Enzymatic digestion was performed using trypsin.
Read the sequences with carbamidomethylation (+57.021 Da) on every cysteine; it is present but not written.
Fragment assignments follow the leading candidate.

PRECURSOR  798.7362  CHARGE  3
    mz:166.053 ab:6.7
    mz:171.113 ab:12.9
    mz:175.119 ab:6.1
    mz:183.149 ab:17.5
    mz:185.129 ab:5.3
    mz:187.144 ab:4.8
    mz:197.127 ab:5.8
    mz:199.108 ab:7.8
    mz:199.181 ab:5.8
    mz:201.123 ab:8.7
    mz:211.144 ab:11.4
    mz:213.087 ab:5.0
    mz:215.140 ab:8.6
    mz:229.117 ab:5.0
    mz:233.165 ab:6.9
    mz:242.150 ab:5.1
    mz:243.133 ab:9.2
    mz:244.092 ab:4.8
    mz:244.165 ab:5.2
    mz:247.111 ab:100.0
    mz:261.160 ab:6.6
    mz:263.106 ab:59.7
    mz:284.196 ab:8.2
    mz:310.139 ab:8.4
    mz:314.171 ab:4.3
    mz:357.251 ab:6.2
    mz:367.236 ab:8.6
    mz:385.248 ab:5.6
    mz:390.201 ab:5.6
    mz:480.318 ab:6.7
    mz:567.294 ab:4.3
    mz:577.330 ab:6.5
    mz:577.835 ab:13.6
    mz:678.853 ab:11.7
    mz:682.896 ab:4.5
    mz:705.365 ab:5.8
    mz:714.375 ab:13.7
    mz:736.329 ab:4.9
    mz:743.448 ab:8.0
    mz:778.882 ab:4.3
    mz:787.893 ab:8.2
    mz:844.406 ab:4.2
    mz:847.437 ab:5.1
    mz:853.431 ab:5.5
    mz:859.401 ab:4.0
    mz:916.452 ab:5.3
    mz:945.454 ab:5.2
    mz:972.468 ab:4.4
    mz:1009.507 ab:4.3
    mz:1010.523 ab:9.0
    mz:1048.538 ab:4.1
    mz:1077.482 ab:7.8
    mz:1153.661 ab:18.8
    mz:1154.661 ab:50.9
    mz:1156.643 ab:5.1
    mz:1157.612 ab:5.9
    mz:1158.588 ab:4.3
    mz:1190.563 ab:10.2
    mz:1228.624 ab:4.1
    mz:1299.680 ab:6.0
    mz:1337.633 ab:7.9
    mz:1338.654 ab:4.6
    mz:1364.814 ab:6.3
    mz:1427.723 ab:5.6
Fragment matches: [(166.053, "y1 +M(ox)"), (263.106, "y2 +P"), (171.113, "b2 +AV"), (284.196, "b3 +L"), (385.248, "b4 +T"), (1157.612, "b11"), (1228.624, "b12 +A"), (1299.680, "b13 +A"), (678.853, "b14++ +G"), (1427.723, "b15 +A"), (714.375, "b15++"), (853.431, "b17++ +MF"), (199.108, "y2-CH4SO"), (367.236, "b4-H2O"), (480.318, "b5-H2O"), (705.365, "b15-H2O++"), (844.406, "b17-H2O++"), (357.251, "a4"), (314.171, "int LEA"), (390.201, "int FLE")]
Possible peptides:
  AVLTIDEKGTEAAGAMFLEAIPM(ox) [65%]
  AVLTIDEKGTEAAGAM(ox)FLEAIPM [30%]
Organism: Homo sapiens
Neutral mass: 2393.187 Da